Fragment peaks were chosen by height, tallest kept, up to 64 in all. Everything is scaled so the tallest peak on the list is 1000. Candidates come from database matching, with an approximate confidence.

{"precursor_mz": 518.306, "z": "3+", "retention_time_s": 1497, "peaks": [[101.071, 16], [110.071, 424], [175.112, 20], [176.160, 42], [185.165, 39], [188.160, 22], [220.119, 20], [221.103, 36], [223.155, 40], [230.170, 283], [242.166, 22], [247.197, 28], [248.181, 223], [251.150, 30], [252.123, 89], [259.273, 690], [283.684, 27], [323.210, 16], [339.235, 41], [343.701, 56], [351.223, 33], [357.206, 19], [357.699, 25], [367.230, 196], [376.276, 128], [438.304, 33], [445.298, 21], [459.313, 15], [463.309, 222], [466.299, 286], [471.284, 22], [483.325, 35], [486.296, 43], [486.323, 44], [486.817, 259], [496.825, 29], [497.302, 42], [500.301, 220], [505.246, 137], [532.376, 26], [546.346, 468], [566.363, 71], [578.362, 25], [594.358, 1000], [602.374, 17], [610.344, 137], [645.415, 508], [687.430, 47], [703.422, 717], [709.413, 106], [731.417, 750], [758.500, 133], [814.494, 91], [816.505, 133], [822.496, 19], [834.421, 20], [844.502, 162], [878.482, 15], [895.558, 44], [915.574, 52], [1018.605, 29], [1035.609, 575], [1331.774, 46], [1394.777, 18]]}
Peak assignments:
376.28,y1 +K[+229.1629]
463.31,y2 +S
610.34,y3 +M[+15.9949]
709.41,y4 +V
822.50,y5 +L
367.23,b1 +[+229.1629]-H
466.30,b2 +V
594.36,b3 +Q
731.42,b4 +H
844.50,b5 +L
445.30,y2-H2O
223.16,y2-H2O++
546.35,y3-CH4SO
645.42,y4-CH4SO
758.50,y5-CH4SO
895.56,y6-CH4SO
357.21,b4-H2O++
357.70,b4-NH3++
339.24,a1
438.30,a2
566.36,a3
703.42,a4
816.51,a5
251.15,int(HL)
101.07,imm. Q
110.07,imm. H
230.17,whole tag
Top hit: [+229.1629]-HVQHLVM[+15.9949]SK[+229.1629] (confidence 0.99)
Monoisotopic mass: 1551.8961 Da
Matched intensity: 65%
Backbone bonds with an ion: 8 of 8
Source protein: Sporulation protein YpeB (ypeB, P38490)
Protein positions: 148-156
Species: Bacillus subtilis
Precursor neutral mass: 1551.896 Da

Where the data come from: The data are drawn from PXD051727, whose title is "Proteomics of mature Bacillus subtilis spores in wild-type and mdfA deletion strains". The origin of the sample is Bacillus subtilis PY79. Sample details: strain: PY79; material: mature spores; extract: high pH reversed-phase peptide fraction; fraction: 6. Proteolytic enzyme: trypsin. Which instrument? Orbitrap Fusion.